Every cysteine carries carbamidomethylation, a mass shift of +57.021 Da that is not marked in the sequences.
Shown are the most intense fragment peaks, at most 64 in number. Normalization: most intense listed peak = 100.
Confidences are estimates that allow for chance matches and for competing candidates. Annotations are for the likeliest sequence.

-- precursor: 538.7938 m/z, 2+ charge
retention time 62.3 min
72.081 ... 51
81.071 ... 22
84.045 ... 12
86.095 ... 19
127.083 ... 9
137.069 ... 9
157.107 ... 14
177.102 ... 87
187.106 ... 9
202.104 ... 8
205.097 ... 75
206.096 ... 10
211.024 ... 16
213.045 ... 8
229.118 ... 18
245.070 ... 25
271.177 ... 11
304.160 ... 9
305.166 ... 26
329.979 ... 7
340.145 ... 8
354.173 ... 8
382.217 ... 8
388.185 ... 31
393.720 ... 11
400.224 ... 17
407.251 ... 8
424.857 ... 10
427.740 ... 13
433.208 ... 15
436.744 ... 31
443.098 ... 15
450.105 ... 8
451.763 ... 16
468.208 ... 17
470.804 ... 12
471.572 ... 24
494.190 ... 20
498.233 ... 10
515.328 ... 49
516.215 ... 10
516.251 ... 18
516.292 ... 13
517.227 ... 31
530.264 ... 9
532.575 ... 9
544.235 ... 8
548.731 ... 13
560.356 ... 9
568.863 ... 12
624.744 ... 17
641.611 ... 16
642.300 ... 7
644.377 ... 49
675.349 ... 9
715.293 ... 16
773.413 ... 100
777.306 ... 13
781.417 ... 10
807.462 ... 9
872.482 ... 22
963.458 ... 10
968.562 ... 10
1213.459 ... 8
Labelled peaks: 515.328 -> y4; 644.377 -> y5 +E; 773.413 -> y6 +E; 872.482 -> y7 +V; 436.744 -> y7++; 205.097 -> b2 +GF; 433.208 -> b4 +VE; 157.107 -> y1-H2O; 271.177 -> y2-NH3; 427.740 -> y7-H2O++; 544.235 -> b5-H2O; 177.102 -> a2; 229.118 -> internal VE; 72.081 -> V immonium; 84.045 -> E-H2O immonium; 86.095 -> L/I immonium
Best candidate: GFVEEINLR
Match confidence: 0.99
Elemental formula: C48H77N13O15
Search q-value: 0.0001
Protein match: Mechanosensitive ion channel (mscS, I3R818)
Protein positions: 165-173
Taxon: Haloferax mediterranei
Neutral mass: 1075.573 Da
Stretches of unproven order: G1-F2, I6-R9

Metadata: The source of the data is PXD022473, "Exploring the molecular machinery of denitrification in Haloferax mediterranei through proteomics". The analysed material came from Haloferax mediterranei ATCC 33500. Experimental condition: strain: R-4 (ATCC 33500); material: membrane fraction (detergent micelles); genotype: wild type; treatment: anaerobic with 50 mM nitrate (denitrifying); time: 6 days anaerobic incubation; medium: 20% salt water with 0.5% yeast extract; extract: Triton X-100 solubilised membrane proteins; method: reversed-phase peptide LC, positive ESI QTOF, Auto MS/MS. The proteins underwent trypsin digestion. The method of fragmentation was CID.